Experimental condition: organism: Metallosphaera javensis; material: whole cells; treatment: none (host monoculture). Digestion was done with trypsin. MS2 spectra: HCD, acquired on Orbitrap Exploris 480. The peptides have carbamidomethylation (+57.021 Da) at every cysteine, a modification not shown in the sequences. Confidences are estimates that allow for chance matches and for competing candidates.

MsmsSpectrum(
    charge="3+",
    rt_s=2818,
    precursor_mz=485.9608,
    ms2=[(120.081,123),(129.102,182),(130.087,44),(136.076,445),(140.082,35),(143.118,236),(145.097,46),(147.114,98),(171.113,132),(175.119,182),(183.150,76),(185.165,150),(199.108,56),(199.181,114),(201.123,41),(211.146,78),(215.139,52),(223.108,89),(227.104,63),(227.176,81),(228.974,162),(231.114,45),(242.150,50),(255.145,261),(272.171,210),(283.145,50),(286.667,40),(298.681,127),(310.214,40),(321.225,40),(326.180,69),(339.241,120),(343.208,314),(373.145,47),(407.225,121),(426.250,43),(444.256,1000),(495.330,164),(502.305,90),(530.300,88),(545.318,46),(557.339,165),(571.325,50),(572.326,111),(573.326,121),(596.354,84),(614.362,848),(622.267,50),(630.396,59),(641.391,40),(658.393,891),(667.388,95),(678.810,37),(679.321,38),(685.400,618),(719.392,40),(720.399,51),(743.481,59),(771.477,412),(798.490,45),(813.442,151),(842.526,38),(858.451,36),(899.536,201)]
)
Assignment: KPIVGYIAGLTAPR, 99%
Modifications: none; Monoisotopic mass: 1454.8609 Da; Mass error: -0.2 ppm; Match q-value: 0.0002
Peaks accounted for: 136.076 -> Y immonium | 143.118 -> int. GL-CO | 171.113 -> int. GL | 175.119 -> y1 | 211.146 -> b4-NH3^2 | 215.139 -> int. LT | 242.150 -> int. IAG | 255.145 -> y2-NH3 | 272.171 -> y2 | 298.681 -> y6-H2O^2 | 310.214 -> int. PIV | 321.225 -> b3-H2O | 326.180 -> y3-NH3 | 339.241 -> b3 | 343.208 -> y3 | 426.250 -> y4-H2O | 444.256 -> y4 | 495.330 -> b5 | 530.300 -> int. PIVGY | 557.339 -> y5 | 596.354 -> y6-H2O | 614.362 -> y6 | 630.396 -> a6 | 641.391 -> b13^2 | 658.393 -> b6 | 667.388 -> y7-H2O | 685.400 -> y7 | 743.481 -> a7 | 771.477 -> b7 | 798.490 -> y8 | 842.526 -> b8 | 899.536 -> b9